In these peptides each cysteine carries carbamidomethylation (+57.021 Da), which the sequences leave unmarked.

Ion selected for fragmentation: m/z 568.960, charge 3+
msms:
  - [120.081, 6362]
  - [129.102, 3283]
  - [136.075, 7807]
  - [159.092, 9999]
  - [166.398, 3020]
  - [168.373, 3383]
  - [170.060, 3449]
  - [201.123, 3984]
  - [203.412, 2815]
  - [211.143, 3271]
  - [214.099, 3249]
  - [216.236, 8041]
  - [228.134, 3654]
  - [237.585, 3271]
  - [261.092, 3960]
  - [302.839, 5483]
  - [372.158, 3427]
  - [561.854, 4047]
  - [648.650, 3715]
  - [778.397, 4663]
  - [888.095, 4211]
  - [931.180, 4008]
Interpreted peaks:
ion	m/z
y1-18	129.102
b3	372.158
y8	778.397
Top hit: NEQVTELLSGSLASEK
Est. probability: 60%
Neutral mass: 1703.858 Da

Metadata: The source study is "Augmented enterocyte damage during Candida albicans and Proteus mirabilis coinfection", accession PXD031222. Organisms in this study: Candida albicans and Proteus mirabilis HI4320. The sample: strain: HI4320; medium: KBM cell culture medium; treatment: none (unconditioned medium); time: 5 h. Proteins were cut into peptides with trypsin. The peptides were measured on Q Exactive HF.